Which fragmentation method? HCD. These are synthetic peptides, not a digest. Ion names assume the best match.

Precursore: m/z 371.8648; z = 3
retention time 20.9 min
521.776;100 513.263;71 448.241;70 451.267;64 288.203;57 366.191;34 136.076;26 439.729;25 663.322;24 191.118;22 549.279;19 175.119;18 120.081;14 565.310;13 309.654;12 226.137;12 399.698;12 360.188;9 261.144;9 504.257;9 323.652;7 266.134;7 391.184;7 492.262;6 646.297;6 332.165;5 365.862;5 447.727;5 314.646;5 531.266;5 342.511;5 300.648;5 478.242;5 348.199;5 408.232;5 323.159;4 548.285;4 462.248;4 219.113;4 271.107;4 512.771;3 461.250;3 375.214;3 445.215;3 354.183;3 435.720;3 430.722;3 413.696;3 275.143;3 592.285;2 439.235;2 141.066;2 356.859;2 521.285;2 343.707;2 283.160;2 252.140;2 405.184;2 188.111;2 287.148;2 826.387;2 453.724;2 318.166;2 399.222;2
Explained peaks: 175.119 y1, 288.203 y2, 451.267 y3, 226.137 y3^2+, 565.310 y4, 283.160 y4^2+, 448.241 y7^2+, 521.776 y8^2+, 219.113 b2, 375.214 b3, 188.111 b3^2+, 462.248 b4, 549.279 b5, 275.143 b5^2+, 663.322 b6, 332.165 b6^2+, 826.387 b7, 413.696 b7^2+, 548.285 y4-17, 439.235 y7-18^2+, 439.729 y7-17^2+, 512.771 y8-18^2+, 513.263 y8-17^2+, 445.215 b4-17, 531.266 b5-18, 646.297 b6-17, 323.159 b6-18^2+, 323.652 b6-17^2+, 405.184 b7-17^2+, 191.118 a2, 521.285 a5, 365.862 p-18^3+, 366.191 p-17^3+, 478.242 FRSS internal, 120.081 imm F, 136.076 imm Y
Best candidate: AFRSSNYIR [99%]
Modifications: none
Formula: C49H76N16O14
Precursor mass error: -0.1 ppm
Explained intensity: 83%
Bond coverage: 8 of 8